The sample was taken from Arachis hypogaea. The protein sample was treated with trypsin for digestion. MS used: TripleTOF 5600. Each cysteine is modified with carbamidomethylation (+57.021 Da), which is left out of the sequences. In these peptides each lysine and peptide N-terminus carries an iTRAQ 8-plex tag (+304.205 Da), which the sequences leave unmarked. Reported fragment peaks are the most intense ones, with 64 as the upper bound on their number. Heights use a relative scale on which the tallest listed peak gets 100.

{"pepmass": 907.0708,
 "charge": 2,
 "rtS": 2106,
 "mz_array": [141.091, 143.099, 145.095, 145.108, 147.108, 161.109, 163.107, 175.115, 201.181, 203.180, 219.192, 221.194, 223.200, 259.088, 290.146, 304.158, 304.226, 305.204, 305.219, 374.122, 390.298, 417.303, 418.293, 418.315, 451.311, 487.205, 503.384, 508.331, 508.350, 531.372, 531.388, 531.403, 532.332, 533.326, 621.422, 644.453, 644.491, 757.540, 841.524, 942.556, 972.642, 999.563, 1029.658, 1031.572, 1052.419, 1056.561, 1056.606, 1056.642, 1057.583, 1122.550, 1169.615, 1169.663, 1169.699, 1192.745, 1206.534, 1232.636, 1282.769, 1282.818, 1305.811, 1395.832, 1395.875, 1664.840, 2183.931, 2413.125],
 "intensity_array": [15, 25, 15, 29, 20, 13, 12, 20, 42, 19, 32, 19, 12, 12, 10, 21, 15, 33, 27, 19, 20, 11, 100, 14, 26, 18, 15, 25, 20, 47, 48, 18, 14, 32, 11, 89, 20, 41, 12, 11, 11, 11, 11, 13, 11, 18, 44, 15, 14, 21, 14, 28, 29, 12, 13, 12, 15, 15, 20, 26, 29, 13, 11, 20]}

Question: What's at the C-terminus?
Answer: K, lysine.

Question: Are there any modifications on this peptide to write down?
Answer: None to report.

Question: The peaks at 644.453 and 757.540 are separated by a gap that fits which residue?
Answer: The gap is 113.087, which matches leucine or isoleucine (L/I), residue mass 113.084.

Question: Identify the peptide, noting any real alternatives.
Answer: ILIIGGTGYIGK
Estimated confidence: high, 99%

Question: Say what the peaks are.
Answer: a_1 = 390.298; b_1 = 418.293; y_1 = 451.311; a_2 = 503.384; y_2 = 508.331; b_2 = 531.388; y_3 = 621.422; b_3 = 644.453; b_4 = 757.540; y_5 = 841.524; y_6 = 942.556; b_7 = 972.642; y_7 = 999.563; b_8 = 1029.658; y_8 = 1056.606; y_9 = 1169.699; b_9 = 1192.745; y_10 = 1282.769; b_10 = 1305.811; y_11 = 1395.832

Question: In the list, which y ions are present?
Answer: y1, y2, y3, y5, y6, y7, y8, y9, y10 and y11.

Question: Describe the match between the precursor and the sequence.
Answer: theoretical_mz=907.0740; error=-3.5 ppm.